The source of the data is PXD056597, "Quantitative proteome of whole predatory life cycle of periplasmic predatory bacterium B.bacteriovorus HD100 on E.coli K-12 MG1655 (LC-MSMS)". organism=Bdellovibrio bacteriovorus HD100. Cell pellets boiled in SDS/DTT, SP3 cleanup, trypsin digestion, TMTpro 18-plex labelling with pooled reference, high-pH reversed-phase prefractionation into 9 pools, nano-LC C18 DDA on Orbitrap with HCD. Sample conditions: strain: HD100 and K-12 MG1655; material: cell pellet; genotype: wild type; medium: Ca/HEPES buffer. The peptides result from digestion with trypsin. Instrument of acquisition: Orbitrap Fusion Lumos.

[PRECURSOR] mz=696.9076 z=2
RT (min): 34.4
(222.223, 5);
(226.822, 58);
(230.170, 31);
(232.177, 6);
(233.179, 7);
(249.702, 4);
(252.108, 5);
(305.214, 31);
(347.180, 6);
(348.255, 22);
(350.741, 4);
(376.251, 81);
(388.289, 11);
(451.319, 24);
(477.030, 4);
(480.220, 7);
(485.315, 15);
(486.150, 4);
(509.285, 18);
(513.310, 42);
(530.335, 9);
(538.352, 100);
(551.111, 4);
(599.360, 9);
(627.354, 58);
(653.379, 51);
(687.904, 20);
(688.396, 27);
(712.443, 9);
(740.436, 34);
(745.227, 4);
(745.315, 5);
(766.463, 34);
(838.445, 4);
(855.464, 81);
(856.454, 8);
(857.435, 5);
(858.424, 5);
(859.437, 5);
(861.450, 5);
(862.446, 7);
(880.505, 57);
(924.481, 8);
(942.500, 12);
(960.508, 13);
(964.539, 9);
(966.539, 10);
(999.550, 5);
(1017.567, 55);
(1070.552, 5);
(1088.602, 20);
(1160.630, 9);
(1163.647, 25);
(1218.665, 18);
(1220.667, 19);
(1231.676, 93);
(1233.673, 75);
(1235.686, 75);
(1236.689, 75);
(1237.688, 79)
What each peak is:
252.108  internal-HN
305.214  whole tag
348.255  a1
376.251  b1
451.319  y1
480.220  internal-HNLD
485.315  a2
509.285  y6^2+
513.310  b2
538.352  y2
599.360  a3
627.354  b3
653.379  y3
687.904  prec-H2O^2+
688.396  prec-NH3^2+
712.443  a4
740.436  b4
766.463  y4
838.445  b5-NH3
855.464  b5
880.505  y5
924.481  b6-H2O
942.500  b6
999.550  y6-H2O
1017.567  y6
Best hit: [+304.2071]-AHNLDSK[+304.2071]
How sure: very high
Other possibilities: -
Modifications: a TMTpro tag on the N-terminus and a TMTpro tag on K7 | Molecular formula: C48[13C]14H103N13[15N]4O18 | Calculated monoisotopic mass: 1391.8018 Da | Precursor mass error: -0.8 ppm | Share of listed intensity explained: 53% | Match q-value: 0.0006 | Source protein: succinate dehydrogenase (sdhA, Q6MRQ0) | Location: 2-8 | Organism: Bdellovibrio bacteriovorus | Order not fixed by the main ion series: none